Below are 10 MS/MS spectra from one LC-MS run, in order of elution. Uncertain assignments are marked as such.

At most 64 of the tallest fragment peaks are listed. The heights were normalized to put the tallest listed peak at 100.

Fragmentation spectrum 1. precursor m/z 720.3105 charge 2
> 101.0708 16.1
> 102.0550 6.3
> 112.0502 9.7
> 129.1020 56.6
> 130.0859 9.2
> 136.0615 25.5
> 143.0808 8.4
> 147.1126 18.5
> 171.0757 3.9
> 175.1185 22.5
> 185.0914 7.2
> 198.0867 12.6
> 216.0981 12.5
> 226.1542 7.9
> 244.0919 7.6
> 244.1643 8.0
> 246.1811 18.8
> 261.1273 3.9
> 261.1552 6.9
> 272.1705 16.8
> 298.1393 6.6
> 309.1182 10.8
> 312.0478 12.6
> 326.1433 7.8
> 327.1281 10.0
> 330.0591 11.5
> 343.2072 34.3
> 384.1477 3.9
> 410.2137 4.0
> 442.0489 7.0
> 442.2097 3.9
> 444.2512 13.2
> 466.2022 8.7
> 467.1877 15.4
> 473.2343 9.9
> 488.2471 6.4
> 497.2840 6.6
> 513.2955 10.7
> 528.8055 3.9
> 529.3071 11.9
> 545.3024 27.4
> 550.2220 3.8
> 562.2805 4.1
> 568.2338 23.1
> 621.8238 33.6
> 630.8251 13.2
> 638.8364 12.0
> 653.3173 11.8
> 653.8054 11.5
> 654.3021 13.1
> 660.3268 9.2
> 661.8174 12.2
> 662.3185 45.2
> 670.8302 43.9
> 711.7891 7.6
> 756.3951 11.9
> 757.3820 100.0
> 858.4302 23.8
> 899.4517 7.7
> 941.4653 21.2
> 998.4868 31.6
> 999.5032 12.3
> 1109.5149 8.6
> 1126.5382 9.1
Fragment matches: 175.1185 is y1 | 343.2072 is y3 | 444.2512 is y4 | 545.3024 is y5 | 660.3268 is y6 | 757.3820 is y7 | 858.4302 is y8 | 216.0981 is b2 | 941.4653 is y9-H3PO4 | 998.4868 is y10-H3PO4 | 1126.5382 is y11-H3PO4 | 198.0867 is b2-H2O | 326.1433 is b3-H2O | 327.1281 is b3-NH3 | 384.1477 is b4-NH3 | 101.0708 is a1 | 711.7891 is precursor-NH3++
Candidate peptides:
1) QSQGT[Phospho]TPDTTPAR, 0.98
Cleavages seen: 8 of 12
Precursor neutral mass: 1438.606 Da
Stretches of unproven order: Q1-S2, Q3-T5, P11-A12

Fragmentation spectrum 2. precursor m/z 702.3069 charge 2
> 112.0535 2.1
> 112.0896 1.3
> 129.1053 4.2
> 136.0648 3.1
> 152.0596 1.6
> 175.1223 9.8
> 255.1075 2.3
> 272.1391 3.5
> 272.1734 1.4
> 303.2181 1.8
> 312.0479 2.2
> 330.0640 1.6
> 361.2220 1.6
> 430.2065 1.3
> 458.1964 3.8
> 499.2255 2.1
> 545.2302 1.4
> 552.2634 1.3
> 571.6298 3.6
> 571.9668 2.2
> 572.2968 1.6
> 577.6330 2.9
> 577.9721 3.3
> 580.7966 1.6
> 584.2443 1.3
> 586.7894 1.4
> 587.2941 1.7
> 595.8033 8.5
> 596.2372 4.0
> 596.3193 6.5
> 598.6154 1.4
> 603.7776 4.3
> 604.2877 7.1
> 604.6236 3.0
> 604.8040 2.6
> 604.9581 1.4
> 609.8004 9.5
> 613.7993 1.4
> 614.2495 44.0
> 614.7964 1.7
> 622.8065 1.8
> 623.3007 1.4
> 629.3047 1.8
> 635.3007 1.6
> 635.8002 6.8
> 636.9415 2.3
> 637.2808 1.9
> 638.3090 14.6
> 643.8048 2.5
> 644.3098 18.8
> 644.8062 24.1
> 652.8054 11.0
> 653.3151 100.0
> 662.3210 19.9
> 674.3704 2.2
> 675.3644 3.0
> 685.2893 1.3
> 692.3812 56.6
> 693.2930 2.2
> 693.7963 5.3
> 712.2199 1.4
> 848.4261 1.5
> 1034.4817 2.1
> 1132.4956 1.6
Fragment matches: 175.1223 is y1 | 361.2220 is y3 | 692.3812 is y6 | 1132.4956 is y10 | 644.8062 is y11++ | 272.1391 is b2 | 458.1964 is b4 | 545.2302 is b5 | 712.2199 is b6 | 674.3704 is y6-H2O | 675.3644 is y6-NH3 | 848.4261 is y8-H3PO4 | 1034.4817 is y10-H3PO4 | 595.8033 is y11-H3PO4++ | 635.8002 is y11-H2O++ | 255.1075 is b2-NH3 | 614.2495 is b6-H3PO4 | 430.2065 is a4 | 653.3151 is precursor-H3PO4++ | 693.2930 is precursor-H2O++ | 693.7963 is precursor-NH3++
Candidate peptides:
1) DRGESS[Phospho]PPHSVR, 0.99
Cleavages seen: 7 of 11
Precursor neutral mass: 1402.599 Da
Stretches of unproven order: G3-E4, P7-H9, S10-V11

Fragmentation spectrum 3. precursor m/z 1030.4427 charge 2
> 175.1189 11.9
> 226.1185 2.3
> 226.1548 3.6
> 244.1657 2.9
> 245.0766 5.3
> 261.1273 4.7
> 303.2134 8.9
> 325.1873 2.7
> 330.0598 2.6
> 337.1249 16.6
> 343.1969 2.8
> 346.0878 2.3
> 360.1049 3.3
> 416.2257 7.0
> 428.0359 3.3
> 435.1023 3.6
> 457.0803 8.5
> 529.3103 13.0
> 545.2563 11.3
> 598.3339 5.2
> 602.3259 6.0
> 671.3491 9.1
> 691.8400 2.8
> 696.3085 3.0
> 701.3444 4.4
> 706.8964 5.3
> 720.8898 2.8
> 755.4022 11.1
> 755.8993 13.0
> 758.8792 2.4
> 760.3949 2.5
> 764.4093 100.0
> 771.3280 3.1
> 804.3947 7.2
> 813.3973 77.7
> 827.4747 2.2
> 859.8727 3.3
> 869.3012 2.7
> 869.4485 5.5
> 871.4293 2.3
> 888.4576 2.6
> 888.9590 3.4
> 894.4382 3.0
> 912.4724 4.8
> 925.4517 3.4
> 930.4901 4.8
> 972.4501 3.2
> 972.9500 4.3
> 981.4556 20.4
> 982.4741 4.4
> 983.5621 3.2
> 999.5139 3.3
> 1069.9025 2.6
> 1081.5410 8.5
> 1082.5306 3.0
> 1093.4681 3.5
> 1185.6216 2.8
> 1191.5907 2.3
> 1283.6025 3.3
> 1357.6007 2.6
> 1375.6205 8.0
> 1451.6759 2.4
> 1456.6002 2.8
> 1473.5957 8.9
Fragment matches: 244.1657 is y2 | 701.3444 is y6 | 869.4485 is y8 | 1191.5907 is y11 | 869.3012 is b7 | 226.1548 is y2-H2O | 771.3280 is b7-H3PO4 | 1093.4681 is b10-H3PO4 | 859.8727 is b16-H3PO4++ | 981.4556 is precursor-H3PO4++
Candidate peptides:
1) RS[Phospho]SEDVDGQHPAQEEAPK, 0.50
2) RSS[Phospho]EDVDGQHPAQEEAPK, 0.05
Precursor neutral mass: 2058.871 Da

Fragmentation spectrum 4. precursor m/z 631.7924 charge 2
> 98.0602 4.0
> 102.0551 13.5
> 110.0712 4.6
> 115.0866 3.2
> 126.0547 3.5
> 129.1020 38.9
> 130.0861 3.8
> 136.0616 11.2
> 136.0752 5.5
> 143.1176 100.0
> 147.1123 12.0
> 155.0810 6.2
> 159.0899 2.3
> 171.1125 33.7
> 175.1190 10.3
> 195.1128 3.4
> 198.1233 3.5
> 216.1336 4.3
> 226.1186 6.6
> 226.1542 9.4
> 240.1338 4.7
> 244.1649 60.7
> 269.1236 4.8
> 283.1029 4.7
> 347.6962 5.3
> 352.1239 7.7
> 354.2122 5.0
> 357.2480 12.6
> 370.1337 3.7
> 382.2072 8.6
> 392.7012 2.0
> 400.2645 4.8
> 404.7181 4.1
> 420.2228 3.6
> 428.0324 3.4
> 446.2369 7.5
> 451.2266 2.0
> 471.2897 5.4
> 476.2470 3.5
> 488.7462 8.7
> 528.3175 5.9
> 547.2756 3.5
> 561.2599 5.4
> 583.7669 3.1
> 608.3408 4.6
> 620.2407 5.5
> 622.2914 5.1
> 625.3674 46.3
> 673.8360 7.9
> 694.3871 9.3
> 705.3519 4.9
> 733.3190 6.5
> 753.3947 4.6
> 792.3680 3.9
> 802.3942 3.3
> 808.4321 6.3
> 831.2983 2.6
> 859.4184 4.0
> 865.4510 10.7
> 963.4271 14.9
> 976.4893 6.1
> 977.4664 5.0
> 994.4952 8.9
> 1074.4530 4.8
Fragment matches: 147.1123 is y1 | 244.1649 is y2 | 357.2480 is y3 | 471.2897 is y4 | 528.3175 is y5 | 625.3674 is y6 | 792.3680 is y7 | 963.4271 is y9 | 171.1125 is b2 | 129.1020 is y1-H2O | 130.0861 is y1-NH3 | 226.1542 is y2-H2O | 608.3408 is y6-NH3 | 694.3871 is y7-H3PO4 | 347.6962 is y7-H3PO4++ | 808.4321 is y8-H3PO4 | 404.7181 is y8-H3PO4++ | 865.4510 is y9-H3PO4 | 994.4952 is y10-H3PO4 | 1074.4530 is y10-H2O | 143.1176 is a2 | 155.0810 is PG internal | 269.1236 is PGN internal | 382.2072 is PGNL internal | 102.0551 is imm E
Candidate peptides:
1) GIEGNS[Phospho]PGNLPK, 0.99
Cleavages seen: 9 of 11
Source protein: Zinc finger C2HC domain-containing protein 1A (ZC2HC1A, F7G6Q9)
Organism: Macaca mulatta
Precursor neutral mass: 1261.570 Da
Stretches of unproven order: G1-I2, G4-N5

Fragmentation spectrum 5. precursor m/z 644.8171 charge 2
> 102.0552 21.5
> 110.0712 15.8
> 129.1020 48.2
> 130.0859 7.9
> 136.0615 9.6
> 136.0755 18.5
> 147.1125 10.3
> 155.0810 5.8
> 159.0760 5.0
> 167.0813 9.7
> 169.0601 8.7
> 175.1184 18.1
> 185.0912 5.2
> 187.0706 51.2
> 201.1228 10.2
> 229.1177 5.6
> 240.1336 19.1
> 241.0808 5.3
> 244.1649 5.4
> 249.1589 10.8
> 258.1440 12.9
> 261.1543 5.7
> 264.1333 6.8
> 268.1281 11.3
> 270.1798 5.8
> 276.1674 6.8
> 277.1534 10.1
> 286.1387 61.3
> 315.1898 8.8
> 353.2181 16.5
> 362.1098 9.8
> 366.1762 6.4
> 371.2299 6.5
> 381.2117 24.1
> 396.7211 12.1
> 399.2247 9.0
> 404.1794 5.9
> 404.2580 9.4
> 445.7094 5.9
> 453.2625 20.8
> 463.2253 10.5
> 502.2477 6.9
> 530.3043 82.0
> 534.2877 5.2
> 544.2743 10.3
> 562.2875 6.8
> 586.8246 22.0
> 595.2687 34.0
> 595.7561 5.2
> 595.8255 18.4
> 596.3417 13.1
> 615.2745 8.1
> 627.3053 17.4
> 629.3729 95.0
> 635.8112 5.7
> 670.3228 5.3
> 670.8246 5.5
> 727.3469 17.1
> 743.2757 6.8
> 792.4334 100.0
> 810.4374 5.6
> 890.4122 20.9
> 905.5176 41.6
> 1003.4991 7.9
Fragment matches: 175.1184 is y1 | 276.1674 is y2 | 404.2580 is y3 | 727.3469 is y6 | 890.4122 is y7 | 445.7094 is y7++ | 1003.4991 is y8 | 502.2477 is y8++ | 187.0706 is b2 | 286.1387 is b3 | 399.2247 is b4 | 562.2875 is b5 | 530.3043 is y5-H3PO4 | 629.3729 is y6-H3PO4 | 315.1898 is y6-H3PO4++ | 792.4334 is y7-H3PO4 | 396.7211 is y7-H3PO4++ | 905.5176 is y8-H3PO4 | 453.2625 is y8-H3PO4++ | 169.0601 is b2-H2O | 268.1281 is b3-H2O | 381.2117 is b4-H2O | 544.2743 is b5-H2O | 102.0552 is a1 | 159.0760 is a2 | 258.1440 is a3 | 371.2299 is a4 | 534.2877 is a5 | 595.8255 is precursor-H3PO4++ | 635.8112 is precursor-H2O++ | 249.1589 is LY-CO internal | 270.1798 is GVL internal | 277.1534 is LY internal | 136.0755 is imm Y
Candidate peptides:
1) EGVLYVGS[Phospho]KTR, 0.99
Cleavages seen: 7 of 10
Precursor neutral mass: 1287.620 Da
Stretches of unproven order: E1-G2, V6-S8

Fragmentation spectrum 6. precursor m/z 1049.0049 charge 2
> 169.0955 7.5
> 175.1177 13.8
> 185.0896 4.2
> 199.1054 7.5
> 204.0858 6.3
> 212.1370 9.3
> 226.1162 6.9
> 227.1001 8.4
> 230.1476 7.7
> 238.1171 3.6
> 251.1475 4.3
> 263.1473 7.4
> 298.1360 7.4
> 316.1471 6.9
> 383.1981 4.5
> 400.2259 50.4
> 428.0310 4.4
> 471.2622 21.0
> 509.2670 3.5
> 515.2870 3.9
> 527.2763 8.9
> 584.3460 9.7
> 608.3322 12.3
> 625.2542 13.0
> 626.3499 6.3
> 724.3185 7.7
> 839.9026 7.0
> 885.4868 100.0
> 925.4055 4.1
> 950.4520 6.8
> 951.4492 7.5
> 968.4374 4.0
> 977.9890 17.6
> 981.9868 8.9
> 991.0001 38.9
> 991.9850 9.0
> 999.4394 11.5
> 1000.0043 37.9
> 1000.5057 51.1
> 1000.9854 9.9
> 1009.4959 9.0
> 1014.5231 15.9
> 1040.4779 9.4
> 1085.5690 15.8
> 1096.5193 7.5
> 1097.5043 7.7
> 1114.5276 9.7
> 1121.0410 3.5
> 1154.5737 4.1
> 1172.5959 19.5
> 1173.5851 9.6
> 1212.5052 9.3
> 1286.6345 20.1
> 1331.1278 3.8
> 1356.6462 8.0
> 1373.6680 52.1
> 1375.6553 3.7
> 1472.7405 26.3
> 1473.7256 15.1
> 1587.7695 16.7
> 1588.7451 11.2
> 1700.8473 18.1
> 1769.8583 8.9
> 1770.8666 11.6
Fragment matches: 175.1177 is y1 | 400.2259 is y4 | 471.2622 is y5 | 584.3460 is y6 | 885.4868 is y9 | 1014.5231 is y10 | 1085.5690 is y11 | 1172.5959 is y12 | 1286.6345 is y13 | 1373.6680 is y14 | 1472.7405 is y15 | 1587.7695 is y16 | 1700.8473 is y17 | 230.1476 is b2 | 625.2542 is b5 | 724.3185 is b6 | 925.4055 is b8 | 1212.5052 is b11 | 383.1981 is y4-NH3 | 1154.5737 is y12-H2O | 1356.6462 is y14-NH3 | 1769.8583 is y18-H3PO4 | 212.1370 is b2-H2O | 527.2763 is b5-H3PO4 | 626.3499 is b6-H3PO4 | 1114.5276 is b11-H3PO4 | 1000.0043 is precursor-H3PO4++ | 1040.4779 is precursor-NH3++ | 169.0955 is AP internal | 199.1054 is EP-CO internal | 226.1162 is APG internal | 227.1001 is EP internal | 298.1360 is AEP internal | 1000.5057 is precursor-H3PO4++ isotope | 1770.8666 is y18-H3PO4 isotope
Candidate peptides:
1) KTS[Phospho]LDVSNSAEPGFLAPGAR, 0.95
Cleavages seen: 14 of 19
Precursor neutral mass: 2095.995 Da
Stretches of unproven order: K1-T2, P12-F14, P17-A19

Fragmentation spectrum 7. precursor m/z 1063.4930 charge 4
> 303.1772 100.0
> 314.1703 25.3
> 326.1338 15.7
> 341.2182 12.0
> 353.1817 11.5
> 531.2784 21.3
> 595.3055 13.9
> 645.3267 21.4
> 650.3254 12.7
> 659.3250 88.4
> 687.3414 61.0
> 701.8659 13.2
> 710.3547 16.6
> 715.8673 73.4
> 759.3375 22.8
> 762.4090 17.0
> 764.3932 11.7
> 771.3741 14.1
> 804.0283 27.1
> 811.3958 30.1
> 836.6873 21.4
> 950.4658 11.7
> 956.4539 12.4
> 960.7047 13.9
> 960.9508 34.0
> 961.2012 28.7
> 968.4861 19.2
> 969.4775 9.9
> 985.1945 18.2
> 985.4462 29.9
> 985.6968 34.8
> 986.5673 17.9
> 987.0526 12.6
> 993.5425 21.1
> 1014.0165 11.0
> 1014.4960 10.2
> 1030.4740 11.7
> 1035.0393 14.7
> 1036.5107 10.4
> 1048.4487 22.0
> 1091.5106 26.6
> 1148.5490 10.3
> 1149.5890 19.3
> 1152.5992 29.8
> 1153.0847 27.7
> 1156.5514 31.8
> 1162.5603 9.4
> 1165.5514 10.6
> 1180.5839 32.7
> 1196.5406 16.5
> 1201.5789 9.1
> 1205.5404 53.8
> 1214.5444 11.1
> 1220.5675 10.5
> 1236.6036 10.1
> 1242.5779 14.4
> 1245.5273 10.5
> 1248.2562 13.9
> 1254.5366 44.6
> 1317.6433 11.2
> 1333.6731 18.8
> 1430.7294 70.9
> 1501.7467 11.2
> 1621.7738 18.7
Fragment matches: 303.1772 is y2 | 687.3414 is y6 | 1048.4487 is y9 | 759.3375 is y13++ | 1254.5366 is y22++ | 836.6873 is y22+++ | 985.1945 is y37++++ | 314.1703 is b3 | 595.3055 is b6 | 1036.5107 is b11 | 950.4658 is y9-H3PO4 | 710.3547 is y13-H3PO4++ | 1205.5404 is y22-H3PO4++ | 1245.5273 is y22-H2O++ | 353.1817 is APPS internal | 985.4462 is y37++++ isotope | 985.6968 is y37++++ 2nd isotope
Candidate peptides:
1) LEAPPSPSLGSGLGTEHLPPQPTESSS[Phospho]PERSPPS[Phospho]PATDQR, 0.20
2) LEAPPSPSLGSGLGTEHLPPQPTES[Phospho]SSPERSPPS[Phospho]PATDQR, 0.05
3) LEAPPSPSLGSGLGTEHLPPQPTESSS[Phospho]PERS[Phospho]PPSPATDQR, 0.05
Precursor neutral mass: 4249.943 Da

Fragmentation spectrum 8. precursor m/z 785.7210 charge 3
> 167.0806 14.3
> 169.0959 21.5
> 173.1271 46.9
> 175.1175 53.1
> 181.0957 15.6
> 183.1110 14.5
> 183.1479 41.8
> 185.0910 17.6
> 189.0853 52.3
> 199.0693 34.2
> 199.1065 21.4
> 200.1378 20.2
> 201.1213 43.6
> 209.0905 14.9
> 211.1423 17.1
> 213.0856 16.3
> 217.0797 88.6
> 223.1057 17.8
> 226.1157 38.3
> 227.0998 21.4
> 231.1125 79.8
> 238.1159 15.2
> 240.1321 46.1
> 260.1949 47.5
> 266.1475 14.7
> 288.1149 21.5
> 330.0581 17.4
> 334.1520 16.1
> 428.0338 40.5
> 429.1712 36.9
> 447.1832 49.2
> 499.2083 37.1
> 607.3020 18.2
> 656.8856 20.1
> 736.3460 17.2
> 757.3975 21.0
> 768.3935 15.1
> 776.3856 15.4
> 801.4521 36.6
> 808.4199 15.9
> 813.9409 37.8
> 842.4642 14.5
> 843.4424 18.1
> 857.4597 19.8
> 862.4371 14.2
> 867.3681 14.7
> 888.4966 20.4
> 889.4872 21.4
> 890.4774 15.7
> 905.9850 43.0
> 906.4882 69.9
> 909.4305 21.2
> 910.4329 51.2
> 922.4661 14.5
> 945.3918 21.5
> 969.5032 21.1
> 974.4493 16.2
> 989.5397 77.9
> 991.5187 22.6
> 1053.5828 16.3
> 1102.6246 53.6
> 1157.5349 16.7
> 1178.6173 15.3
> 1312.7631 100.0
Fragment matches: 260.1949 is y2 | 888.4966 is y7 | 989.5397 is y8 | 1102.6246 is y9 | 1312.7631 is y11 | 656.8856 is y11++ | 813.9409 is y14++ | 857.4597 is y15++ | 905.9850 is y16++ | 217.0797 is b2 | 199.0693 is b2-H2O | 447.1832 is b4-H3PO4 | 945.3918 is b9-H3PO4 | 189.0853 is a2 | 499.2083 is PSGQE internal | 906.4882 is y16++ isotope
Candidate peptides:
1) DTFT[Phospho]PSGQEPILTEKELELK, 0.90
Cleavages seen: 9 of 19
Precursor neutral mass: 2354.141 Da
Stretches of unproven order: D1-T2, F3-T4, G7-E9, P10-I11, E14-E18, L19-K20

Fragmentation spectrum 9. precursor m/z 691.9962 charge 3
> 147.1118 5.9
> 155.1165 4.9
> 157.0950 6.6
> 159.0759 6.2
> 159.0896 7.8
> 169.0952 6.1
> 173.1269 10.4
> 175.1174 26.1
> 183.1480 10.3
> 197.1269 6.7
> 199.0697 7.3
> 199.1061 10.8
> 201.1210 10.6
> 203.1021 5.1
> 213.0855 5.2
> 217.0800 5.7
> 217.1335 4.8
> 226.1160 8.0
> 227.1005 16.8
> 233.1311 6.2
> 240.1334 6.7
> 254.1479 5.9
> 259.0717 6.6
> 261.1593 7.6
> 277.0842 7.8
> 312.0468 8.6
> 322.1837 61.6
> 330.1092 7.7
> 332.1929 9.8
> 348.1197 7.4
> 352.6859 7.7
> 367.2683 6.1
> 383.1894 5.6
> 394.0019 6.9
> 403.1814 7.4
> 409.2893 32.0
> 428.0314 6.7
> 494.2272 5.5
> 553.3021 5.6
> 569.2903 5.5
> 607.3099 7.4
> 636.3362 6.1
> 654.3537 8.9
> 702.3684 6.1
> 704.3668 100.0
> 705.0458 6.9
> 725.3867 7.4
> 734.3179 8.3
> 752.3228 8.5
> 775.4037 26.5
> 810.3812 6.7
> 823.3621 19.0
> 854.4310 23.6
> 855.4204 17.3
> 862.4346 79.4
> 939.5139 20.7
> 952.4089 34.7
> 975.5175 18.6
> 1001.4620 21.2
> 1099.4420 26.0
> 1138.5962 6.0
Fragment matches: 175.1174 is y1 | 322.1837 is y2 | 494.2272 is y4 | 607.3099 is y5 | 704.3668 is y6 | 352.6859 is y6++ | 775.4037 is y7 | 862.4346 is y8 | 975.5175 is y9 | 752.3228 is b6 | 823.3621 is b7 | 952.4089 is b8 | 1099.4420 is b9 | 734.3179 is b13++ | 553.3021 is b5-H3PO4 | 654.3537 is b6-H3PO4 | 725.3867 is b7-H3PO4 | 403.1814 is b7-H2O++ | 854.4310 is b8-H3PO4 | 1001.4620 is b9-H3PO4 | 810.3812 is b15-H2O++ | 159.0759 is SA internal | 169.0952 is AP internal | 173.1269 is IS-CO internal | 201.1210 is IS internal | 259.0717 is EM[Oxidation]-H2O internal | 277.0842 is EM[Oxidation] internal | 330.1092 is AEM[Oxidation]-H2O internal | 348.1197 is AEM[Oxidation] internal | 383.1894 is PLGD internal
Candidate peptides:
1) S[Phospho]RVDLTAEM[Oxidation]ISAPLGDFR, 0.85
2) SRVDLT[Phospho]AEM[Oxidation]ISAPLGDFR, 0.10
Cleavages seen: 11 of 17
Source protein: CDC42 effector protein 4 (CDC42EP4, F7F354)
Organism: Macaca mulatta
Precursor neutral mass: 2072.967 Da
Stretches of unproven order: S1-T6, G15-D16

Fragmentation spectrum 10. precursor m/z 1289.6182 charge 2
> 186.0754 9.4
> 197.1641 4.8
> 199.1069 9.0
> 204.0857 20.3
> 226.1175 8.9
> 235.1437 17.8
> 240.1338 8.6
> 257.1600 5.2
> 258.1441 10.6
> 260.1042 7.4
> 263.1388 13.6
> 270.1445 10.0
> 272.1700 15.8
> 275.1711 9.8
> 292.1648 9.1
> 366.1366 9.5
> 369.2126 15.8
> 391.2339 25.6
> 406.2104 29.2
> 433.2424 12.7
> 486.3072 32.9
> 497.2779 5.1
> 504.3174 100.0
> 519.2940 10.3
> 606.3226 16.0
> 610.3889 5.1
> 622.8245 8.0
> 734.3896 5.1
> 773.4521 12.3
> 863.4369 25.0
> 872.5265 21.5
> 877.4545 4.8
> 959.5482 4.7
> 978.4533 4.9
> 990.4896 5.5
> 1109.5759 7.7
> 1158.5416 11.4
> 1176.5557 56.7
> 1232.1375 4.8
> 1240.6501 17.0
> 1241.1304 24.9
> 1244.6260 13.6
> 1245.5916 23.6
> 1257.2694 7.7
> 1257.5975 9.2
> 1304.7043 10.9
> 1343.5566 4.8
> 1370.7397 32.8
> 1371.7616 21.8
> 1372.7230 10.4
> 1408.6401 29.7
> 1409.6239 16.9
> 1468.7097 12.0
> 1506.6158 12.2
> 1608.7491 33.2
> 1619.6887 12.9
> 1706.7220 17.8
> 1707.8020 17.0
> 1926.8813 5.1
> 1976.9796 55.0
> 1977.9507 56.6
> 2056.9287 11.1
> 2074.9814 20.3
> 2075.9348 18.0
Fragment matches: 275.1711 is y2 | 406.2104 is y3 | 519.2940 is y4 | 606.3226 is y5 | 734.3896 is y6 | 863.4369 is y7 | 978.4533 is y8 | 1176.5557 is y10 | 1343.5566 is y11 | 1506.6158 is y12 | 1619.6887 is y13 | 1706.7220 is y14 | 1158.5416 is y20++ | 263.1388 is b2 | 391.2339 is b3 | 504.3174 is b4 | 773.4521 is b7 | 872.5265 is b8 | 959.5482 is b9 | 257.1600 is y2-H2O | 258.1441 is y2-NH3 | 1245.5916 is y11-H3PO4 | 1408.6401 is y12-H3PO4 | 1608.7491 is y14-H3PO4 | 1707.8020 is y15-H3PO4 | 1976.9796 is y18-H3PO4 | 2056.9287 is y18-H2O | 1109.5759 is y20-H3PO4++ | 486.3072 is b4-H2O | 1304.7043 is b12-H3PO4 | 235.1437 is a2 | 1240.6501 is precursor-H3PO4++ | 199.1069 is PT internal | 260.1042 is MQ internal | 270.1445 is PTA internal | 292.1648 is YK internal | 369.2126 is PTAV internal
Candidate peptides:
1) VYKLPTAVSLYS[Phospho]PTDEQSIMQK, 0.90
Cleavages seen: 16 of 21
Precursor neutral mass: 2577.222 Da
Stretches of unproven order: V1-Y2, P5-A7, P13-T14, Q21-K22

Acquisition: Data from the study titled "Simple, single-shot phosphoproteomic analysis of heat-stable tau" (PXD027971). The study's record names Macaca mulatta and Rattus norvegicus. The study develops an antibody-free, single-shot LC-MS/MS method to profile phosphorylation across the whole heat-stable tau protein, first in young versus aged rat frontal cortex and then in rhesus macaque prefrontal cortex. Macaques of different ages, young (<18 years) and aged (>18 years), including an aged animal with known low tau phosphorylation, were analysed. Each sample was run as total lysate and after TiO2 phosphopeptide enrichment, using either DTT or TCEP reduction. Recorded for this sample: material: dorsolateral prefrontal cortex; time: 25.3 years of age; age group: aged; extract: heat-stable fraction, TiO2 phosphopeptide enrichment. Peptides were produced with trypsin as the protease. Spectra from Q Exactive.